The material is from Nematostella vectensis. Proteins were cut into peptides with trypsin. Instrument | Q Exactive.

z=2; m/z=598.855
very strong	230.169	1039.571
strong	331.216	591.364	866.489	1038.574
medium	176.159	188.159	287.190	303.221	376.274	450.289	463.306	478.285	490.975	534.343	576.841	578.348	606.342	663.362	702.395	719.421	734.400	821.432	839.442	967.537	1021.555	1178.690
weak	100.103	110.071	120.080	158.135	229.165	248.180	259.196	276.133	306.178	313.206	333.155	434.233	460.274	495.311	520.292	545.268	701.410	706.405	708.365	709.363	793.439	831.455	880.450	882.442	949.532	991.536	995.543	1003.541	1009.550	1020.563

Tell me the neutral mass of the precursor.
1195.695 Da, obtained as 2 × (m/z − 1.00728).

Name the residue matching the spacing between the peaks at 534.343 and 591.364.
Subtraction gives 57.021, which matches the residue mass of glycine (G) (57.021).

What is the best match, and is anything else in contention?
[+229.1629]-TFQGASK[+229.1629] (99%)

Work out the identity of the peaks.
{"376.274": "y1", "463.306": "y2", "534.343": "y3", "591.364": "y4", "719.421": "y5", "866.489": "y6", "331.216": "b1", "478.285": "b2", "606.342": "b3", "663.362": "b4", "734.400": "b5", "821.432": "b6", "701.410": "y5-H2O", "702.395": "y5-NH3", "460.274": "b2-H2O", "303.221": "a1", "450.289": "a2", "578.348": "a3", "706.405": "a5", "793.439": "a6", "333.155": "internal FQG", "120.080": "imm(F)", "230.169": "tag ion"}

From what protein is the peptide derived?
Rho GTPase-activating protein 44 (NEMVEDRAFT_v1g159777, A7RKJ0), residues 161 to 167.

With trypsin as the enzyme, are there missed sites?
No.

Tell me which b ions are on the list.
b1, b2, b3, b4, b5 and b6.

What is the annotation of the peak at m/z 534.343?
The signal at m/z 534.343 corresponds to y3, namely the last 3 residues (ASK), charge 1+.